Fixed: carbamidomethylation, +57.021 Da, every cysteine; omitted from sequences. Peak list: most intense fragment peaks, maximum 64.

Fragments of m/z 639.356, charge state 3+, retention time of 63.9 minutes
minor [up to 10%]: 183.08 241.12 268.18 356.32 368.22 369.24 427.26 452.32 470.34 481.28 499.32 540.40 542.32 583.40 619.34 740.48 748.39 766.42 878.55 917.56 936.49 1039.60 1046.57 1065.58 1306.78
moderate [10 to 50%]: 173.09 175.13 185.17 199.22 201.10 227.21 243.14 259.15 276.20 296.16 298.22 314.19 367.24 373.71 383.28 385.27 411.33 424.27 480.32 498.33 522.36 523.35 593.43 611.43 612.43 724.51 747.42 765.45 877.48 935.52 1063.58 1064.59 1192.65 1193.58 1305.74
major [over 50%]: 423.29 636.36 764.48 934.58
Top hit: EALAILLEEGLQNVFTR [99%]
Modifications: none
Elemental formula: C86H142N22O27
Cleavages seen: 15 of 16
Residues whose order the peaks leave open: E1-A2
Marked peaks:
m/z 173.09: a2
m/z 175.13: y1
m/z 183.08: b2-H2O
m/z 201.10: b2
m/z 259.15: y2-NH3
m/z 276.20: y2
m/z 296.16: b3-H2O
m/z 314.19: b3
m/z 367.24: b4-H2O
m/z 368.22: b4-H2O isotope
m/z 385.27: b4
m/z 423.29: y3
m/z 424.27: y3 isotope
m/z 427.26: b8^2
m/z 470.34: a5
m/z 480.32: b5-H2O
m/z 481.28: b5-H2O isotope
m/z 498.33: b5
m/z 499.32: b5 isotope
m/z 522.36: y4
m/z 523.35: y4 isotope
m/z 583.40: a6
m/z 593.43: b6-H2O
m/z 611.43: b6
m/z 612.43: b6 isotope
m/z 619.34: y5-NH3
m/z 636.36: y5
m/z 724.51: b7
m/z 747.42: b14^2 or y6-NH3
m/z 764.48: y6
m/z 765.45: y6 isotope
m/z 877.48: y7
m/z 878.55: y7 isotope
m/z 917.56: y8-NH3
m/z 934.58: y8
m/z 935.52: y8 isotope
m/z 1039.60: b10
m/z 1046.57: y9-NH3
m/z 1063.58: y9
m/z 1064.59: y9 isotope
m/z 1192.65: y10
m/z 1193.58: y10 isotope
m/z 1305.74: y11
m/z 1306.78: y11 isotope

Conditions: organism=Nitrosopumilus maritimus SCM1. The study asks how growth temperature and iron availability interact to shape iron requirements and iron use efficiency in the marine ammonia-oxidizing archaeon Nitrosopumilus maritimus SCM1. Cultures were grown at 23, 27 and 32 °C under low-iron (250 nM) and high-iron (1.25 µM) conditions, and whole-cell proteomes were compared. Experimental condition: strain: SCM1; material: whole cells; medium: trace metal clean medium with 1 mM ammonia. Protease used: trypsin. Spectra from Orbitrap Fusion. The fragment scans are low resolution (about ±0.5 m/z).